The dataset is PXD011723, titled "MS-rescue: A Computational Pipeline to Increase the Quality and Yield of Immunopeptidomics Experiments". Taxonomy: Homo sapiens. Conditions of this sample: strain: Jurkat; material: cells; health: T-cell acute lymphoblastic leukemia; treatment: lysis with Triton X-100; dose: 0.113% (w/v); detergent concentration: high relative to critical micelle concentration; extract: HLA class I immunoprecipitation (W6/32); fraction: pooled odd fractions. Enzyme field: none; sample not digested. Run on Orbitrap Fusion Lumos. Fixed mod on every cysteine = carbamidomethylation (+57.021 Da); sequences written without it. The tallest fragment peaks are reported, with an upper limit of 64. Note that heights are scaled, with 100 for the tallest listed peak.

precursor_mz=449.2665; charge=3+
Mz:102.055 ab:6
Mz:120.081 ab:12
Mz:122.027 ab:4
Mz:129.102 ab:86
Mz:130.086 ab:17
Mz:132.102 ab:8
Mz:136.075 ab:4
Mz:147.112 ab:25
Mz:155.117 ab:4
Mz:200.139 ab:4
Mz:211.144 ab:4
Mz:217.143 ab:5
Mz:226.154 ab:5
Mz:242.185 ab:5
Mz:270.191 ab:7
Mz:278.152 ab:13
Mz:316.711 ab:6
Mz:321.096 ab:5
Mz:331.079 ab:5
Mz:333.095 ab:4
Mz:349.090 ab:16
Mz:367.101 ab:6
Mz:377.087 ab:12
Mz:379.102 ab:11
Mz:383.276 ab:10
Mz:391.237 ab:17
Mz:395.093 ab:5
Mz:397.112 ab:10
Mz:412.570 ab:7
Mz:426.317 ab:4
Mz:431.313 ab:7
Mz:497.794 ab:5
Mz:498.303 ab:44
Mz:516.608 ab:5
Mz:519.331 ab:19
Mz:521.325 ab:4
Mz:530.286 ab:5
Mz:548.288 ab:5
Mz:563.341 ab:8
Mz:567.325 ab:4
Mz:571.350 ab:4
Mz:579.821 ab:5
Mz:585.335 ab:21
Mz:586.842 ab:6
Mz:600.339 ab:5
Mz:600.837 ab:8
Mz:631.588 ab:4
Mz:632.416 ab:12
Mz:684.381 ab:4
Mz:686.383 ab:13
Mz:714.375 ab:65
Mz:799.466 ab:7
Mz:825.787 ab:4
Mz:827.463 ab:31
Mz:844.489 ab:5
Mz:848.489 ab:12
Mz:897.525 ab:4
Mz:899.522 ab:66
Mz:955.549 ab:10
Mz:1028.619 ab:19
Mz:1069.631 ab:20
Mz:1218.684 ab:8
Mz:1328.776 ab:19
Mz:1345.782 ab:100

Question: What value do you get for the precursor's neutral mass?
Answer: Computed: 1344.778 Da. Method: (m/z − 1.00728) × 3.

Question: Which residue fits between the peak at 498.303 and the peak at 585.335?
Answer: Taking the difference yields 87.032, in agreement with serine (S), residue mass 87.032.

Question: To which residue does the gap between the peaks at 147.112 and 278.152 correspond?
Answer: A residue mass of 131.040, that of methionine (M), matches the observed gap of 131.040.

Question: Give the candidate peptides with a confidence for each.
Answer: RLLDSEIKIMK (99%)

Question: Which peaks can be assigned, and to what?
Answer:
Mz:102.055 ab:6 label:immonium E
Mz:120.081 ab:12 label:?
Mz:122.027 ab:4 label:?
Mz:129.102 ab:86 label:y(1)-H2O
Mz:130.086 ab:17 label:y(1)-NH3
Mz:132.102 ab:8 label:?
Mz:136.075 ab:4 label:?
Mz:147.112 ab:25 label:y(1)
Mz:155.117 ab:4 label:?
Mz:200.139 ab:4 label:?
Mz:211.144 ab:4 label:?
Mz:217.143 ab:5 label:?
Mz:226.154 ab:5 label:?
Mz:242.185 ab:5 label:?
Mz:270.191 ab:7 label:b(2)
Mz:278.152 ab:13 label:y(2)
Mz:316.711 ab:6 label:y(5)^2
Mz:321.096 ab:5 label:?
Mz:331.079 ab:5 label:?
Mz:333.095 ab:4 label:?
Mz:349.090 ab:16 label:?
Mz:367.101 ab:6 label:?
Mz:377.087 ab:12 label:?
Mz:379.102 ab:11 label:?
Mz:383.276 ab:10 label:b(3)
Mz:391.237 ab:17 label:y(3)
Mz:395.093 ab:5 label:?
Mz:397.112 ab:10 label:?
Mz:412.570 ab:7 label:?
Mz:426.317 ab:4 label:?
Mz:431.313 ab:7 label:?
Mz:497.794 ab:5 label:?
Mz:498.303 ab:44 label:b(4)
Mz:516.608 ab:5 label:?
Mz:519.331 ab:19 label:y(4)
Mz:521.325 ab:4 label:?
Mz:530.286 ab:5 label:y(9)-NH3^2
Mz:548.288 ab:5 label:?
Mz:563.341 ab:8 label:?
Mz:567.325 ab:4 label:b(5)-H2O
Mz:571.350 ab:4 label:?
Mz:579.821 ab:5 label:?
Mz:585.335 ab:21 label:b(5)
Mz:586.842 ab:6 label:?
Mz:600.339 ab:5 label:b(10)^2
Mz:600.837 ab:8 label:?
Mz:631.588 ab:4 label:?
Mz:632.416 ab:12 label:y(5)
Mz:684.381 ab:4 label:?
Mz:686.383 ab:13 label:a(6)
Mz:714.375 ab:65 label:b(6)
Mz:799.466 ab:7 label:a(7)
Mz:825.787 ab:4 label:?
Mz:827.463 ab:31 label:b(7)
Mz:844.489 ab:5 label:?
Mz:848.489 ab:12 label:y(7)
Mz:897.525 ab:4 label:?
Mz:899.522 ab:66 label:?
Mz:955.549 ab:10 label:b(8)
Mz:1028.619 ab:19 label:?
Mz:1069.631 ab:20 label:?
Mz:1218.684 ab:8 label:?
Mz:1328.776 ab:19 label:?
Mz:1345.782 ab:100 label:parent

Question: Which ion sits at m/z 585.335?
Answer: Identity of m/z 585.335: b(5) - the first 5 residues (RLLDS), charge 1+.

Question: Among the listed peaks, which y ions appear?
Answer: y1, y2, y3, y4, y5 and y7.

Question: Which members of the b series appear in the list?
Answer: b2, b3, b4, b5, b6, b7, b8 and b10.

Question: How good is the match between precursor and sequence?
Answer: The error is -1.7 ppm, given a calculated m/z of 449.2672.